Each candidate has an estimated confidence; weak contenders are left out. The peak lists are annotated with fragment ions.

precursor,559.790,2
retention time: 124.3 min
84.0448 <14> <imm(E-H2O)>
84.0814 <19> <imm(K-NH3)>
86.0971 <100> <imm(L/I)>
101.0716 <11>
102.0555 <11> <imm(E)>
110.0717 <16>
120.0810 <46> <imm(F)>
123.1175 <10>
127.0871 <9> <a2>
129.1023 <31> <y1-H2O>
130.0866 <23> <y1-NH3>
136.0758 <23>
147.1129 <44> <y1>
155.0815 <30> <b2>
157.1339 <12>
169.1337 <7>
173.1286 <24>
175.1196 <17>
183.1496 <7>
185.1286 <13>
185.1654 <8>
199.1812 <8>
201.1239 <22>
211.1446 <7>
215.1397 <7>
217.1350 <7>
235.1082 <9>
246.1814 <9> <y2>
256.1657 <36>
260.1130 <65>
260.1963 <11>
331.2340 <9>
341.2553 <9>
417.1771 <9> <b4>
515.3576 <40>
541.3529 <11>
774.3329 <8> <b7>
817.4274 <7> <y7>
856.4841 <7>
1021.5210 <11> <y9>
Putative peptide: PGFDLEDVVK
P(correct): 99%
Modifications: none
Calculated monoisotopic mass: 1117.5655 Da
Share of listed intensity explained: 48%
Bond coverage: 7 of 9
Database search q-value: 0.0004
Taxon: Caenorhabditis elegans
Residues the ladder does not order: L5-D7

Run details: Species in the dataset: Caenorhabditis elegans and Homo sapiens. The peptides come from proteins digested with trypsin. How were the spectra acquired? On Q Exactive HF, using HCD.